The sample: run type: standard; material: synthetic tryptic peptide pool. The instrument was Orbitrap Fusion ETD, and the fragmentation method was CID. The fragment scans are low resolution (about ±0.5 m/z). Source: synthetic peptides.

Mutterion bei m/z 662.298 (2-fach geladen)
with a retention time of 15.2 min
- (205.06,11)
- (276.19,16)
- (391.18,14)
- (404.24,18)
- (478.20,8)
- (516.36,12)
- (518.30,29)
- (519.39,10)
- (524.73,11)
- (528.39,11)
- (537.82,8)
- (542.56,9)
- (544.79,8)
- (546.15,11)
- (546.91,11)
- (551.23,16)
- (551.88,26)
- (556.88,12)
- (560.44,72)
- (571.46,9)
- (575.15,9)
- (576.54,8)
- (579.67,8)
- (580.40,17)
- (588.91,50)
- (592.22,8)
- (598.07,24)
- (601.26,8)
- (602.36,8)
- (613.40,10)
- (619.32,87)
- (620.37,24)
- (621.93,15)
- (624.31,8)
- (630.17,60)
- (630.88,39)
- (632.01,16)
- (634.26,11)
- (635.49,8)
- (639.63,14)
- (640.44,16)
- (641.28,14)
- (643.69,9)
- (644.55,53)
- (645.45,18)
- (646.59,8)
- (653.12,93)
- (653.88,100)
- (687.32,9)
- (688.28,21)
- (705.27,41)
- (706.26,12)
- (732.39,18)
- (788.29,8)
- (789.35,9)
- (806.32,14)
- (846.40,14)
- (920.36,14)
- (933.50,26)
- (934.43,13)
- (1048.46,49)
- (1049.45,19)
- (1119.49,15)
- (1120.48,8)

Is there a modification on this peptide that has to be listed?
Yes - oxidation on M1.

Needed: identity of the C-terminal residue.
Glutamate (E)

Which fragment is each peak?
y4 = 404.24, y5 = 518.30, y6 = 619.32, y7 = 732.39, y8 = 846.40, y9 = 933.50, y10 = 1048.46, b4 = 391.18, b5 = 478.20, b6 = 592.22, b7 = 705.27, b8 = 806.32, b9 = 920.36, y6-H2O = 601.26, b6-NH3 = 575.15, b7-H2O = 687.32, b7-NH3 = 688.28, b8-H2O = 788.29, b8-NH3 = 789.35, y2 or b2 = 205.06, y3 or b3 = 276.19, y10++ or b10++ = 524.73, y11++ or b11++ = 560.44, y12++ or b12++ = 588.91, b11 or y11 = 1119.49, prec-H2O++ = 653.12, y5 13C = 519.39, y6 13C = 620.37, b7 13C = 706.26, y9 13C = 934.43, y10 13C = 1049.45

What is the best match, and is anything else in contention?
- M[+15.9949]GADSNITNKAGE (confidence 99%)

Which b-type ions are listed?
b4, b5, b6, b7, b8 and b9.

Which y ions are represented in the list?
y4, y5, y6, y7, y8, y9 and y10.

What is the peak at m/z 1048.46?
m/z: 1048.46 | Ion: y10 | Description: the last 10 residues (DSNITNKAGE), charge 1+